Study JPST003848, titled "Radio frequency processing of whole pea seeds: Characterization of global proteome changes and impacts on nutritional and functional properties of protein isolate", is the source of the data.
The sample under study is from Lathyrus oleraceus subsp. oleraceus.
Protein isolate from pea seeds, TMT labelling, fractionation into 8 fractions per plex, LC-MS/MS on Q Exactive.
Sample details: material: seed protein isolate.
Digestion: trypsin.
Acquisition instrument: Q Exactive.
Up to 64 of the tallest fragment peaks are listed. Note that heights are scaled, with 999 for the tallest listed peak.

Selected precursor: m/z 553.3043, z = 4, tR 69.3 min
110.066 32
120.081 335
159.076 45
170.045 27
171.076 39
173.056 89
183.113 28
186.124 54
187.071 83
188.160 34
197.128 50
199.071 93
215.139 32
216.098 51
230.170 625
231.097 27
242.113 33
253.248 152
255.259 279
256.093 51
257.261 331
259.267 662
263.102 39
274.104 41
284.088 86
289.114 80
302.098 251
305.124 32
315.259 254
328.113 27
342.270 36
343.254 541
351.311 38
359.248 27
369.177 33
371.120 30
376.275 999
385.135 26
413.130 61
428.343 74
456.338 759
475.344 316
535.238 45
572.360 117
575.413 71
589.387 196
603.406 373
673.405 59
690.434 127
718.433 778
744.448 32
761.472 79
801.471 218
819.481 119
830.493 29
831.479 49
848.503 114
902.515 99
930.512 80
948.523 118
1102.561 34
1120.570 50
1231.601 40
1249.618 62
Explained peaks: {"y1": 376.275, "y2": 475.344, "y3": 589.387, "y4": 690.434, "y5": 761.472, "y6": 848.503, "b1": 343.254, "b2": 456.338, "b3": 603.406, "b4": 718.433, "b5": 819.481, "b6": 948.523, "b8": 1120.570, "b9": 1249.618, "y1-NH3": 359.248, "y3-NH3": 572.360, "y4-NH3": 673.405, "y5-NH3": 744.448, "y6-H2O": 830.493, "y6-NH3": 831.479, "b5-H2O": 801.471, "b6-H2O": 930.512, "b8-H2O": 1102.561, "b9-H2O": 1231.601, "a1": 315.259, "a2": 428.343, "a3": 575.413, "int(SA)": 159.076, "int(DG)": 173.056, "int(GE)": 187.071, "int(TN)": 216.098, "int(TE)": 231.097, "int(FD)": 263.102, "int(EDG-H2O)": 284.088, "int(EDG)": 302.098, "immonium F": 120.081, "intact tag": 230.170}
Candidate: [TMT6plex]-ILFDTEDGEISATNVK[TMT6plex]
Confidence: high
Modifications: a TMT 6/10/11-plex tag on the N-terminus and a TMT 6/10/11-plex tag on K16
Share of listed intensity explained: 75%
Cleavages seen: 14 of 15
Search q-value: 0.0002
Source protein: Cupin type-1 domain-containing protein (KIW84_024656, A0A9D5BCZ9)